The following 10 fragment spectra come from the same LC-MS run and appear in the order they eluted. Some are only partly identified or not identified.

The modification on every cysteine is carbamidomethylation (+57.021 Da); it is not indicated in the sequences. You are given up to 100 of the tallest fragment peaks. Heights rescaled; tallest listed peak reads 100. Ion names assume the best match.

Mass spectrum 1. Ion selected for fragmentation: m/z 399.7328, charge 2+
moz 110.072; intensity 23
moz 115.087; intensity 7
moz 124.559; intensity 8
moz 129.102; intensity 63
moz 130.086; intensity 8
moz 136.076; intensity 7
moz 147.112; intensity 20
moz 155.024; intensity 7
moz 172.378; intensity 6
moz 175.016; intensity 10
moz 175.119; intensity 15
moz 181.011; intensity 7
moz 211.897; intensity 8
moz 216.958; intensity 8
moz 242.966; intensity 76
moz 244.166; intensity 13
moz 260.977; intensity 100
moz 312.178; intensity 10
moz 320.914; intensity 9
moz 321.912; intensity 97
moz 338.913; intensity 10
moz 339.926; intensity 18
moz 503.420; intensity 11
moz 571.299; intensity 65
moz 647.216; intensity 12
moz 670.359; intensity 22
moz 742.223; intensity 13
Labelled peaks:
ion	m/z
y1 +R	175.119
y5	571.299
y6 +V	670.359
imm H	110.072
Interpretation: KVSAHTR
ID confidence: 70%

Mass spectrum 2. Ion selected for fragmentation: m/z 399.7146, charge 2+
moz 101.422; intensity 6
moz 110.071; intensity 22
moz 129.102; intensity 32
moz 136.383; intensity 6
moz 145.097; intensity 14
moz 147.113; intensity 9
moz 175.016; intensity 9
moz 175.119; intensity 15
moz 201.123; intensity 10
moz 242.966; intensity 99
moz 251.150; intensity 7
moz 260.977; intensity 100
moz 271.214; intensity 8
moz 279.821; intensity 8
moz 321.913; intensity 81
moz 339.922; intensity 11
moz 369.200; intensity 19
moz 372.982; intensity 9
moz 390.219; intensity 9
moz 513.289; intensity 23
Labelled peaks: no assignments
Interpretation: not identified

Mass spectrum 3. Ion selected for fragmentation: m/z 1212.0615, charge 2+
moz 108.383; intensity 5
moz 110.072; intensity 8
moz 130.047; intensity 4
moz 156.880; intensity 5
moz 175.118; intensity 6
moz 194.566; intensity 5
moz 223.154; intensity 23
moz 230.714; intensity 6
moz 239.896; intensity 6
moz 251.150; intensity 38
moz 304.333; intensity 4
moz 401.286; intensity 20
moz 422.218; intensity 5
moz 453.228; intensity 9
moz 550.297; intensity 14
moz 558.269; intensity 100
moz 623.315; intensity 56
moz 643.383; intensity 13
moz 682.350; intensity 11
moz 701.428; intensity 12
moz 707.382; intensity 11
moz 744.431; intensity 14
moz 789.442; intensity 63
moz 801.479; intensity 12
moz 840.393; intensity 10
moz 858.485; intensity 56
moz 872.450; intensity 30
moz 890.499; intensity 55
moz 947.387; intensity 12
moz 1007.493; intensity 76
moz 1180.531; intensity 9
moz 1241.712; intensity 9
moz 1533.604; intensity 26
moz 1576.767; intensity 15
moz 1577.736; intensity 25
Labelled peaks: no assignments
Interpretation: unknown

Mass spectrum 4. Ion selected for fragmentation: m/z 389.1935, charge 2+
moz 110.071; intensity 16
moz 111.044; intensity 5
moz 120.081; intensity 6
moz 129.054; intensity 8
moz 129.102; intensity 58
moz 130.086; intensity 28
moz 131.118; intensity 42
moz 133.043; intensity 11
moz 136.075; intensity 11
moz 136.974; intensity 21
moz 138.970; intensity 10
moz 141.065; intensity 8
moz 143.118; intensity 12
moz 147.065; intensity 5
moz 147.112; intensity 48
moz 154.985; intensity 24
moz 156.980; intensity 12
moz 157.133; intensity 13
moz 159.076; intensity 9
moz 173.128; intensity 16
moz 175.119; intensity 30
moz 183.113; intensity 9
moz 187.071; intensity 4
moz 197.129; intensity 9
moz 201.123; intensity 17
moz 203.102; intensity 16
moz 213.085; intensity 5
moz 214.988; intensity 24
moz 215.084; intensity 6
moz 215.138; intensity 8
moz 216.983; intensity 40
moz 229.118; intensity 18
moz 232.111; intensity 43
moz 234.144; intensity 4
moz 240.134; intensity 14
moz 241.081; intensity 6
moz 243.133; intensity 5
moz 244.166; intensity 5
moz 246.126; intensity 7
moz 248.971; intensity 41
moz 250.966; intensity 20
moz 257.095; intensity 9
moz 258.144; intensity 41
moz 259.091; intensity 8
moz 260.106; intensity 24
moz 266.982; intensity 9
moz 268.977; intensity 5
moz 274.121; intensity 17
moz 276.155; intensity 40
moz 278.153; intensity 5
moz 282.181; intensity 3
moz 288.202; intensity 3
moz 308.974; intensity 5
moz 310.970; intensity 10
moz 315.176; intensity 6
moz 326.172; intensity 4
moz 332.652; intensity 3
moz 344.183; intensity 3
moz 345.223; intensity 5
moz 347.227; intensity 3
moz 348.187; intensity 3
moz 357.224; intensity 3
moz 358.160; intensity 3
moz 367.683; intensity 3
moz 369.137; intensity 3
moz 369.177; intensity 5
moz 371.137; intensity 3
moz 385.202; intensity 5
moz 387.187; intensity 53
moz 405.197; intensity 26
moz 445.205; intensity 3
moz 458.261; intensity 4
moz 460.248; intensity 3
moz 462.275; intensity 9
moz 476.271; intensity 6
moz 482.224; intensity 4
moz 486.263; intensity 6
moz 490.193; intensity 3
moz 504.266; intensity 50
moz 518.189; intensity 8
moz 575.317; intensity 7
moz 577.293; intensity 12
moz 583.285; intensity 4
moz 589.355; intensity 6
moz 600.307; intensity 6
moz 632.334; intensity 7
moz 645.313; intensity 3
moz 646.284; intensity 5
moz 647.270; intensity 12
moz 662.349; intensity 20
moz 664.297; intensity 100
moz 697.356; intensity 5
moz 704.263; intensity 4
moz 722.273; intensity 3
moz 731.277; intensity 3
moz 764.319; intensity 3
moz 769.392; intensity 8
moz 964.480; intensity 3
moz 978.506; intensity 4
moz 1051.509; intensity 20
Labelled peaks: no assignments
Interpretation: none found

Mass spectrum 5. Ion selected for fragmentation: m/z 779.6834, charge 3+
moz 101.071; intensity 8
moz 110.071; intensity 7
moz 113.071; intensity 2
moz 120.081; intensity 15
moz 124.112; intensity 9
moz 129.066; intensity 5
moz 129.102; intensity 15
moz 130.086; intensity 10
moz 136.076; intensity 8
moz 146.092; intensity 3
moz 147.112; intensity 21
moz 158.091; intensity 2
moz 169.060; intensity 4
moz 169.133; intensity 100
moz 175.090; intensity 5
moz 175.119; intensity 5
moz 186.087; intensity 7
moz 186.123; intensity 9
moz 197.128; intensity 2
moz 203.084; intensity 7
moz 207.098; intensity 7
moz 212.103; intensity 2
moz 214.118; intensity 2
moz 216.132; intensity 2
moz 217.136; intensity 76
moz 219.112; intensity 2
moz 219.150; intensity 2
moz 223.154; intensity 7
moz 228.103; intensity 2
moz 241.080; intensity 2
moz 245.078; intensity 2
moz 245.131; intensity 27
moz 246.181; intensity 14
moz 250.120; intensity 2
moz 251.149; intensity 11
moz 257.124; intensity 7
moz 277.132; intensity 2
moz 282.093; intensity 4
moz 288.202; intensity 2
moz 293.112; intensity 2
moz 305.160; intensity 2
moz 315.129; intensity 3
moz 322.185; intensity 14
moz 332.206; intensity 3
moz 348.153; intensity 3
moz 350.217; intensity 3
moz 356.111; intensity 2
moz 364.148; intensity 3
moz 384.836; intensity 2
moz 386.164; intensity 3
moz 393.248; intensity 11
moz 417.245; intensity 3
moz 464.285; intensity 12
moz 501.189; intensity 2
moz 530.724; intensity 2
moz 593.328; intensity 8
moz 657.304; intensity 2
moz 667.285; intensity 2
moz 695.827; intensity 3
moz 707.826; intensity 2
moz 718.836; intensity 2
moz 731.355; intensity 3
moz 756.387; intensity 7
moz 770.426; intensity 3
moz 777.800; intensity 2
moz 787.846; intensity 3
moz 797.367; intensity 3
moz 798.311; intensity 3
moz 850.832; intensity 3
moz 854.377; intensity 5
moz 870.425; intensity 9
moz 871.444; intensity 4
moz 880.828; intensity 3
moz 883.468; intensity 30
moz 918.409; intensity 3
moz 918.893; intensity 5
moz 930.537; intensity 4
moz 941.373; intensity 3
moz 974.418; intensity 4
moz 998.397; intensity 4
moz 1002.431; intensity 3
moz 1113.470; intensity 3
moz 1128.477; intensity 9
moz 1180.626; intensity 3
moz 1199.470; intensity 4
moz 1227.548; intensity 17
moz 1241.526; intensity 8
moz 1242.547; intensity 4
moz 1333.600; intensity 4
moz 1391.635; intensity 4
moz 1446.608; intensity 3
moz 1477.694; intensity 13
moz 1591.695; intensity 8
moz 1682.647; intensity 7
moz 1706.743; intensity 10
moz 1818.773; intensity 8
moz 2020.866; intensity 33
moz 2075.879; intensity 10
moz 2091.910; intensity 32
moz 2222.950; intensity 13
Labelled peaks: no assignments
Interpretation: not identified

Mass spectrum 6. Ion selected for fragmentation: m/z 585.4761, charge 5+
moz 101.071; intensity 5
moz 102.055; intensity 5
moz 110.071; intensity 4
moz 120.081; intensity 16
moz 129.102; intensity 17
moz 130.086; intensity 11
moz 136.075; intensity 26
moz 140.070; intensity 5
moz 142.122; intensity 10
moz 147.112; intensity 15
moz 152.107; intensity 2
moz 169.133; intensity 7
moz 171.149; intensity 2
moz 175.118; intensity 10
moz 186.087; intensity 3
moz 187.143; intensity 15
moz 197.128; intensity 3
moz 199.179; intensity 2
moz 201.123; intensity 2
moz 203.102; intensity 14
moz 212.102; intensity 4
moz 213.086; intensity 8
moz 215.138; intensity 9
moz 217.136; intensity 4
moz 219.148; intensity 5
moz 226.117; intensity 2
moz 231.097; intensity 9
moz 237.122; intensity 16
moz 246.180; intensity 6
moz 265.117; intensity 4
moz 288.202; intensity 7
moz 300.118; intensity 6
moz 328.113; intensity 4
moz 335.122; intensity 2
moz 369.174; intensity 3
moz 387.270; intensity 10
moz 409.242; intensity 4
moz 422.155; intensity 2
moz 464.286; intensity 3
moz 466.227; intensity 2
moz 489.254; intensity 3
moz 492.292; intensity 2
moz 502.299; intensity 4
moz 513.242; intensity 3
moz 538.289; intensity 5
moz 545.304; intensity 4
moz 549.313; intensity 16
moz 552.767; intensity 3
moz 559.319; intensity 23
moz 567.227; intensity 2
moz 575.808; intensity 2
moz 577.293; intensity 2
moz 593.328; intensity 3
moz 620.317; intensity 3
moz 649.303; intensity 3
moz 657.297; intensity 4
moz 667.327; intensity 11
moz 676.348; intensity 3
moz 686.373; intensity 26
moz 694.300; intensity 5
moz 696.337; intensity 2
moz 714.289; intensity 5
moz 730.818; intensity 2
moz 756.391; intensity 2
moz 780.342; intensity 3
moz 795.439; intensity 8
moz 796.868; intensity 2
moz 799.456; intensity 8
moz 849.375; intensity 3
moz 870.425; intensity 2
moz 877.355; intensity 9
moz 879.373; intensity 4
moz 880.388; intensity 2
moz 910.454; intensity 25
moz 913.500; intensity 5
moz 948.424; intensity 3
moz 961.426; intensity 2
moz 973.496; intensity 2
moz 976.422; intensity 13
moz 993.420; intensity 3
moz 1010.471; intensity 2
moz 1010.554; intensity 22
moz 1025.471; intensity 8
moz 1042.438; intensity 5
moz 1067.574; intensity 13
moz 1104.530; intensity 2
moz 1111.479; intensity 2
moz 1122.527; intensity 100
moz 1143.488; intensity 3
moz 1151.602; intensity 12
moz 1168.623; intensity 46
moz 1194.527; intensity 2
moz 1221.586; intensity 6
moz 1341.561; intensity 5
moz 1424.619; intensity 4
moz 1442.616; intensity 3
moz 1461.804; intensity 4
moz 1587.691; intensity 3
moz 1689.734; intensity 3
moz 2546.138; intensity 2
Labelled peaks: no assignments
Interpretation: unidentified
Seems to contain ions of: TGPNLHGLFGR [z=2] - y1 175.118, y4 492.292, y5 549.313, b6 620.317, y6 686.373, y7 799.456, y8 913.500, y9 1010.554, y10 1067.574

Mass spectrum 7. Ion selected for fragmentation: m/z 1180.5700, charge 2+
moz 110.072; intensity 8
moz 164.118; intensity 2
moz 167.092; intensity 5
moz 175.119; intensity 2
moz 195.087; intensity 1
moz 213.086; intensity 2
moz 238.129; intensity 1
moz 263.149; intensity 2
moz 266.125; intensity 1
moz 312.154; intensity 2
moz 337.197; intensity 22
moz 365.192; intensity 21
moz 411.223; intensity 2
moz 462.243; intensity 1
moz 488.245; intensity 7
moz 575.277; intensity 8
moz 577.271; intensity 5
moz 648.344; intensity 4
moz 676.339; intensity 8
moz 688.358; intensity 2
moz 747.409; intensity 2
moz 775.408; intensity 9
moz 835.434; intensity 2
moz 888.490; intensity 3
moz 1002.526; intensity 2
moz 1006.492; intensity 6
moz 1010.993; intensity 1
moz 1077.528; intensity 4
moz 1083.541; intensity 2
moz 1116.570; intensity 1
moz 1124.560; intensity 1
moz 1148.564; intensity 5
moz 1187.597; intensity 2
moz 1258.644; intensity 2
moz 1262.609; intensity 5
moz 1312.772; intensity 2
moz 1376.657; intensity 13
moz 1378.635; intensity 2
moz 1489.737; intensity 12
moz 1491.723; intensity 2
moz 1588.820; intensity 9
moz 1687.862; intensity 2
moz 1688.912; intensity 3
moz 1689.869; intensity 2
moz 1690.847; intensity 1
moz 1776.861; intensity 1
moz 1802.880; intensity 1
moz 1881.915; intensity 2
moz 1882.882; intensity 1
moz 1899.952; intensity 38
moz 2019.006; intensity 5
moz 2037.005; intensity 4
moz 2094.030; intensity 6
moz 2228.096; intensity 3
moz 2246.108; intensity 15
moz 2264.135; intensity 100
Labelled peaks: no assignments
Interpretation: unknown

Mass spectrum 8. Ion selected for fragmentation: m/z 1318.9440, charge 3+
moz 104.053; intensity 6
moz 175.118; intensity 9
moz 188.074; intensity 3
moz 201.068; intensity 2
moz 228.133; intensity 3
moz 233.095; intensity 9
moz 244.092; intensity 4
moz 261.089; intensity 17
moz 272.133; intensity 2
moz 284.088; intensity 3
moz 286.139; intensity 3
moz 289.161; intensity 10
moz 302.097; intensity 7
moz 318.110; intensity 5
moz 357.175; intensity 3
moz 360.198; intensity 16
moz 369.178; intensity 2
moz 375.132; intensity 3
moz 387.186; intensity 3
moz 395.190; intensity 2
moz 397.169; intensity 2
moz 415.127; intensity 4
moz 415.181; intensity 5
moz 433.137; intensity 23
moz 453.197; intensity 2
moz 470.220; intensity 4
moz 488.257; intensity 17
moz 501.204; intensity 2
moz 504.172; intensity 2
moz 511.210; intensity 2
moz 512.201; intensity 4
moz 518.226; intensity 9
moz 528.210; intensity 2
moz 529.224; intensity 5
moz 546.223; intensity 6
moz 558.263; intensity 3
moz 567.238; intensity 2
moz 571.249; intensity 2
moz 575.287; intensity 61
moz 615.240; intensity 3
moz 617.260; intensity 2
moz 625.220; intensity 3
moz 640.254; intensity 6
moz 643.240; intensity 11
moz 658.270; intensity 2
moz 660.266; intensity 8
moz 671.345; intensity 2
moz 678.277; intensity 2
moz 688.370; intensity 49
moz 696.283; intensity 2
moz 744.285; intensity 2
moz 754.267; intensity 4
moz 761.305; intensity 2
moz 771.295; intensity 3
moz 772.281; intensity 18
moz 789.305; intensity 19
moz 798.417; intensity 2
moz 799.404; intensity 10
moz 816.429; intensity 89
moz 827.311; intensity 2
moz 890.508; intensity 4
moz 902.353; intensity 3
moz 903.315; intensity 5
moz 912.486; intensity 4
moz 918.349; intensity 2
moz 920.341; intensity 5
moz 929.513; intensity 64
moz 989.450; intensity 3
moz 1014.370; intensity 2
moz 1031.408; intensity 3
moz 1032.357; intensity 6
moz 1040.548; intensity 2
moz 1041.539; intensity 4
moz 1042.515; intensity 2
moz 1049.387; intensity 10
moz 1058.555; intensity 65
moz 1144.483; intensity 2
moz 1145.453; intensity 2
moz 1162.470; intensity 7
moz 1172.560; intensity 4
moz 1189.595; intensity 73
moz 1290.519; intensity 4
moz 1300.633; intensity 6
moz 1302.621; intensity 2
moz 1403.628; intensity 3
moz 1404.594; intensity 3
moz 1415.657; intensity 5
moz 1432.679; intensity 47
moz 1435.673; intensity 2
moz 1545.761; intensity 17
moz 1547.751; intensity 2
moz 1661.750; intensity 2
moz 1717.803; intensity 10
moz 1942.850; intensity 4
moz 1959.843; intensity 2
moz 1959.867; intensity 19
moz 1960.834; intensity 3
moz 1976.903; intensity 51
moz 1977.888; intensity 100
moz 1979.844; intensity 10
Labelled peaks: no assignments
Interpretation: no confident match

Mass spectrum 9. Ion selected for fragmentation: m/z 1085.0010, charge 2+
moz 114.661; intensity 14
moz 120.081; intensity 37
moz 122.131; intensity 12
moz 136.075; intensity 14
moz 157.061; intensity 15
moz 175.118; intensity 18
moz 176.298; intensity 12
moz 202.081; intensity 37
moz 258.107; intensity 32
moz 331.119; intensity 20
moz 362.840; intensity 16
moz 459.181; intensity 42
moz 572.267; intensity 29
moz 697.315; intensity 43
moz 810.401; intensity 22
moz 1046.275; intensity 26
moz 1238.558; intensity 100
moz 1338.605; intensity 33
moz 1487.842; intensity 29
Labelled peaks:
ion	m/z
y6	697.315
y7 +I	810.401
b2 +NS	202.081
b3 +E	331.119
b4 +Q	459.181
b5 +I	572.267
imm Y	136.075
Interpretation: NSEQIMEVGEELINDYASK
ID confidence: 90%

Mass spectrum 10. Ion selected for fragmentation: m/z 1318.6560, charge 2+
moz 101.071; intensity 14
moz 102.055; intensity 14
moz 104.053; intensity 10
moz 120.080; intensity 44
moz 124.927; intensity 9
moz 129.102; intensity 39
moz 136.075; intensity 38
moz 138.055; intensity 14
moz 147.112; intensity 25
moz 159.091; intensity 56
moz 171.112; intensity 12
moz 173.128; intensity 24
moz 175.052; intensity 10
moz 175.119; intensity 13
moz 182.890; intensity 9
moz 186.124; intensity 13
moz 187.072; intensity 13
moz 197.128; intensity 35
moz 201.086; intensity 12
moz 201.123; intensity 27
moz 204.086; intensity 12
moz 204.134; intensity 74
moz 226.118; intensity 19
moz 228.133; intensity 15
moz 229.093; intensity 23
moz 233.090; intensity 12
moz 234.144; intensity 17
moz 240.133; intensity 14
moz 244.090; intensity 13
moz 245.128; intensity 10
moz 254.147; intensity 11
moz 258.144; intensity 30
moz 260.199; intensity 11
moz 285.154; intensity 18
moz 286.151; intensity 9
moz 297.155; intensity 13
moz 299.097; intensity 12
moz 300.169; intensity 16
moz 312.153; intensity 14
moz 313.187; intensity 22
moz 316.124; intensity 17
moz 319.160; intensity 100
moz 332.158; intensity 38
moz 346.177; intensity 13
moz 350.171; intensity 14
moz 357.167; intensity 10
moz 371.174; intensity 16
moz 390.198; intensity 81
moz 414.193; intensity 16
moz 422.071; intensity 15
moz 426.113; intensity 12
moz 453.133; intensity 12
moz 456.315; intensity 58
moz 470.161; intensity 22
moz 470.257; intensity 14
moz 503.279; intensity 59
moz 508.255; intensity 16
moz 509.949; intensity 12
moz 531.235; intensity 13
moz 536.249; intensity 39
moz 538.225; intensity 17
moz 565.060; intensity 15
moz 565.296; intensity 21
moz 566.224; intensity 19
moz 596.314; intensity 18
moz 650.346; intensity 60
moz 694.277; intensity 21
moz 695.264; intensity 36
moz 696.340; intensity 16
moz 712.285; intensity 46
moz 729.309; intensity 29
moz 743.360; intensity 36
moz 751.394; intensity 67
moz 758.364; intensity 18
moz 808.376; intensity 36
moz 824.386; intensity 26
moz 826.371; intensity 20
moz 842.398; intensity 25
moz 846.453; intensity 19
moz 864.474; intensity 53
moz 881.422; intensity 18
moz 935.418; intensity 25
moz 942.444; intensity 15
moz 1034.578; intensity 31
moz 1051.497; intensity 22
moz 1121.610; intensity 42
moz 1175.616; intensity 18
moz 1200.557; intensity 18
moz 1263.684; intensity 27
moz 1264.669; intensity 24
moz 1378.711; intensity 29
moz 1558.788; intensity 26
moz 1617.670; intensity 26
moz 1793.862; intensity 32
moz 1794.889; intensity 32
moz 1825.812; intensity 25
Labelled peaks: no assignments
Interpretation: not identified

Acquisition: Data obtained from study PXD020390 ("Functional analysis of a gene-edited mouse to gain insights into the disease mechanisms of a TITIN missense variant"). This sample is of Mus musculus origin. The study characterises a CRISPR-edited mouse carrying the titin A178D missense variant, which is linked to non-compaction and dilated cardiomyopathy, to find the disease mechanism. Unsupervised proteomics compared hearts from wild-type and homozygous A178D littermates, with the myofilament and cytoplasmic protein fractions analysed separately. The protease used was trypsin. The peptides were measured on Q Exactive.